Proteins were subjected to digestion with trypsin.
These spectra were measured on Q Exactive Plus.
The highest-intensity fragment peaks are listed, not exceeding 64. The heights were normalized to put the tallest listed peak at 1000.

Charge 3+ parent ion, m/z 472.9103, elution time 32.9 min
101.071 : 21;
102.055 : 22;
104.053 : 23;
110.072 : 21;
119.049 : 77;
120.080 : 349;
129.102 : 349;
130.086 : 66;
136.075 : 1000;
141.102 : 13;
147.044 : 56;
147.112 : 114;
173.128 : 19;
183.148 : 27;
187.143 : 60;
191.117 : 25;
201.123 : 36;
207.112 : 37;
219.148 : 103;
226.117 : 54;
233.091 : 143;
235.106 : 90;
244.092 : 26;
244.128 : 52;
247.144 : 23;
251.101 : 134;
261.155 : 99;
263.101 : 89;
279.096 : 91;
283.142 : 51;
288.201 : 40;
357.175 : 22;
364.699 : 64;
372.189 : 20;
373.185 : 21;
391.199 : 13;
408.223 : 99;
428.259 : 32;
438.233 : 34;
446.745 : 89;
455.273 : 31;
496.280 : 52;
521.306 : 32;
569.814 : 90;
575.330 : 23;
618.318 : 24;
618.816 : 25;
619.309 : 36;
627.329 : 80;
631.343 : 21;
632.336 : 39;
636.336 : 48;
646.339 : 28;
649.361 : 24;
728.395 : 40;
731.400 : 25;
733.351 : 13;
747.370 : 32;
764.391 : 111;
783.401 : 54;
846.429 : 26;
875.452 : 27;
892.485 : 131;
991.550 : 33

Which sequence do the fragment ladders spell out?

From precursor m/z 472.9103 and charge 3+, the neutral mass comes to 1415.709 Da.

Starting from water plus a proton (19.018), the y series reads from the C-terminus:
y1 147.112: +128.094 = K
y2 261.155: +114.043 = N
y3 408.223: +147.068 = F
y4 521.306: +113.083 = L/I
y5 649.361: +128.055 = Q
y6 764.391: +115.030 = D
y7 892.485: +128.094 = K
y8 991.550: +99.065 = V
The whole peptide (MH+) lies 425.17 above the last y ion, matching residues not identified by this step

So far the sequence reads [425.17]VKDQLFNK, with masses in place of the unread parts. L stands for leucine or isoleucine, which have the same mass.

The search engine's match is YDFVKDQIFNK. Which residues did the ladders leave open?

425.17 Da is YDF, whose residues add up to 425.159.
Total: 1415.709 Da calculated, 1415.709 Da from the precursor.

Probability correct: 99%
Fragment matches: 101.071 [Q immonium], 120.080 [F immonium], 129.102 [y1-H2O], 130.086 [y1-NH3], 136.075 [Y immonium], 147.112 [y1], 219.148 [int. FV-CO], 235.106 [int. DF-CO], 244.092 [int. DQ], 244.128 [y2-NH3], 247.144 [int. FV], 251.101 [a2], 261.155 [y2], 263.101 [int. DF], 279.096 [b2], 357.175 [int. DQI], 372.189 [int. KDQ], 391.199 [y3-NH3], 408.223 [y3], 438.233 [y7-NH3++], 446.745 [y7++], 496.280 [y8++], 521.306 [y4], 569.814 [y9++], 618.318 [y10-H2O++], 618.816 [y10-NH3++], 627.329 [y10++], 632.336 [y5-NH3], 649.361 [y5], 747.370 [y6-NH3], 764.391 [y6], 875.452 [y7-NH3], 892.485 [y7], 991.550 [y8]